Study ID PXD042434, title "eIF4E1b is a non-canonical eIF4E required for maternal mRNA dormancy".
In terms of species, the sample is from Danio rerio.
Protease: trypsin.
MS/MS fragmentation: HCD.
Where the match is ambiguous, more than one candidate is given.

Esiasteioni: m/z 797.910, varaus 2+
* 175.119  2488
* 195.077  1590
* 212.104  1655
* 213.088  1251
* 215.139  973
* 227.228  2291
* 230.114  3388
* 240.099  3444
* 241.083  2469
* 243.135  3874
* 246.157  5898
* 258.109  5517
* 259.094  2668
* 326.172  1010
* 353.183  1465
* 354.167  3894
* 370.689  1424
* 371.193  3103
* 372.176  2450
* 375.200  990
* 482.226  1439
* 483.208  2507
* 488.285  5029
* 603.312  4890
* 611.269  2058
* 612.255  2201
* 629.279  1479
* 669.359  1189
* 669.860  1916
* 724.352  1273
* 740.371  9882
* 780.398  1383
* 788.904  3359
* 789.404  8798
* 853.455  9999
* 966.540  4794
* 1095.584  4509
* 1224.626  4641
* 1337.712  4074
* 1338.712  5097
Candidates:
1. QELEEILHDLEAR	99%
Modified residues: none
Molecular formula: C68H111N19O25
From protein: Myosin-9 isoform X1 (myh9b, A0AC58J082)
Residues: 914-926
Organism: Danio rerio
Measured neutral mass: 1593.805 Da
Annotated peaks:
853.455  y7
740.371  y6
789.404  precursor-NH3++
246.157  y2
258.109  b2
1338.712  y11 isotope
488.285  y4
603.312  y5
966.540  y8
1224.626  y10
1095.584  y9
1337.712  y11
354.167  b3-NH3
243.135  int EL
240.099  b2-H2O
230.114  a2
788.904  precursor-H2O++
371.193  b3
259.094  int EE
483.208  b4-NH3
175.119  y1
241.083  b2-NH3
372.176  int ELE
612.255  b5-NH3
611.269  b5-H2O
669.860  y11++ isotope
629.279  b5
353.183  b3-H2O
482.226  b4-H2O
370.689  y6++
724.352  b6-H2O
669.359  y11++
375.200  y3
215.139  int EL-CO